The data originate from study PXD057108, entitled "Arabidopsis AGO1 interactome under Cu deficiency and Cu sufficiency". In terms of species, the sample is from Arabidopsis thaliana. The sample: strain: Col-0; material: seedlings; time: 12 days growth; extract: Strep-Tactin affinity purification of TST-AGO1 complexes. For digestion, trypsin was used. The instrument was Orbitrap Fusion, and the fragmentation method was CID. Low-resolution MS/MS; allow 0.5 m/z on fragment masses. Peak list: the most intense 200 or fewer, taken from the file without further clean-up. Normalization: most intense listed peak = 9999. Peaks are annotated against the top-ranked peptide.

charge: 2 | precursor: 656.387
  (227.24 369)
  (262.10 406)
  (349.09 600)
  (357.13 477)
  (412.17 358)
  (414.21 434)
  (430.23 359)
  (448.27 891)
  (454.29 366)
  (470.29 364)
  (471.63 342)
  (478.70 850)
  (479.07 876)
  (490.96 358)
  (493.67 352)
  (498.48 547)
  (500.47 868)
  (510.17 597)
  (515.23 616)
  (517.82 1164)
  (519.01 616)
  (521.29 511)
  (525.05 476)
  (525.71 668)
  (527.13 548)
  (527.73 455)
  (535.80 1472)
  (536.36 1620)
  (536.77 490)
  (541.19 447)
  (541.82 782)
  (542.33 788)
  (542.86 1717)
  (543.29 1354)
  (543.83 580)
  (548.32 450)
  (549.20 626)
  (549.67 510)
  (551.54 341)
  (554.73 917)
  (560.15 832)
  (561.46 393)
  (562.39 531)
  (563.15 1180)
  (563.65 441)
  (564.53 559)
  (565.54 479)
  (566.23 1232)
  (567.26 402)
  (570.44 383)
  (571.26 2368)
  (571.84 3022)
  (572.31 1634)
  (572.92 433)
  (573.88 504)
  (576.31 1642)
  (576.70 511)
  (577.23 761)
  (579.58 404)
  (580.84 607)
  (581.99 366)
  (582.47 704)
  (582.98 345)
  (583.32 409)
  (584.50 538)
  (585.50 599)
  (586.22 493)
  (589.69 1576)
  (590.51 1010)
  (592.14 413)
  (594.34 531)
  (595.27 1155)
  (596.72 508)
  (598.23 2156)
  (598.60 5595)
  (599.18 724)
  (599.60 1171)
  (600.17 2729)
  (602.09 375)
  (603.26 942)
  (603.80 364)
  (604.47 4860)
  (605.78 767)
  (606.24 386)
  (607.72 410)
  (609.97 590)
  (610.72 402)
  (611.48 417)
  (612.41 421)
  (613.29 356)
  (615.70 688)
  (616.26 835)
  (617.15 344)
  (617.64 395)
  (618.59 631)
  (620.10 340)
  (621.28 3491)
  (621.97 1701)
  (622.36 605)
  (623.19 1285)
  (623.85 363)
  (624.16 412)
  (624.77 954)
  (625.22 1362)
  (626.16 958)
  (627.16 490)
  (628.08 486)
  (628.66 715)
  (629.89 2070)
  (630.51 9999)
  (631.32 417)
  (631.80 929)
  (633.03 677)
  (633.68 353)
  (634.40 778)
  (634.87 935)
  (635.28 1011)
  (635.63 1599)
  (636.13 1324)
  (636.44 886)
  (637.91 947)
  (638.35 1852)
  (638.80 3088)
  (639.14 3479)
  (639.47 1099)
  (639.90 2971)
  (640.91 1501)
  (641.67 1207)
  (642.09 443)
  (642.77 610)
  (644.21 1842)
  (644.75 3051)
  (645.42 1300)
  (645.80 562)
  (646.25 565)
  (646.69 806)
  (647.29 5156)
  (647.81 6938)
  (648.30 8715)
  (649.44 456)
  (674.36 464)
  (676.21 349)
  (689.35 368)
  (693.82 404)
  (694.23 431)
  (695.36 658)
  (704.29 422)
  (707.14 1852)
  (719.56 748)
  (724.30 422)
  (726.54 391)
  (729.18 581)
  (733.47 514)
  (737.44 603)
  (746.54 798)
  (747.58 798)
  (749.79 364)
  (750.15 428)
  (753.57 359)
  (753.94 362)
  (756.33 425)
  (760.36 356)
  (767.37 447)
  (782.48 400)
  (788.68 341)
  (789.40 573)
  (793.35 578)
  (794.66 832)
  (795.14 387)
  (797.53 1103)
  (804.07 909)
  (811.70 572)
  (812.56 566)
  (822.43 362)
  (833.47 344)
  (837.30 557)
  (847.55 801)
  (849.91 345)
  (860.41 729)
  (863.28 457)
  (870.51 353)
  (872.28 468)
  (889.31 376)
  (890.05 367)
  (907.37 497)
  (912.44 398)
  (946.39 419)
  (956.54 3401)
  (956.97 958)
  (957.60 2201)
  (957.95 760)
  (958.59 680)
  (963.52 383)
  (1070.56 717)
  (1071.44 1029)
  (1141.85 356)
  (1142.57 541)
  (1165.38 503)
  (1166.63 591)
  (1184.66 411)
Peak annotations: 262.10 [y2], 349.09 [y3], 448.27 [y4], 479.07 [y9++], 535.80 [y10++], 548.32 [b6-H2O], 566.23 [b6], 567.26 [b6 iso1], 576.31 [y5], 647.81 [p-H2O++], 648.30 [p-NH3++], 746.54 [y7], 847.55 [b9-NH3], 956.54 [y9], 963.52 [b10]
Peptide matches: {"GIANPLGIKVSDK": "confident"}
Chemical formula: C58H102N16O18
Share of listed intensity explained: 15%
Backbone bonds with an ion: 7 of 12
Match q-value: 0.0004
Neutral mass: 1310.759 Da
Order not fixed by the main ion series: G1-A3, P5-L6, G7-I8, D12-K13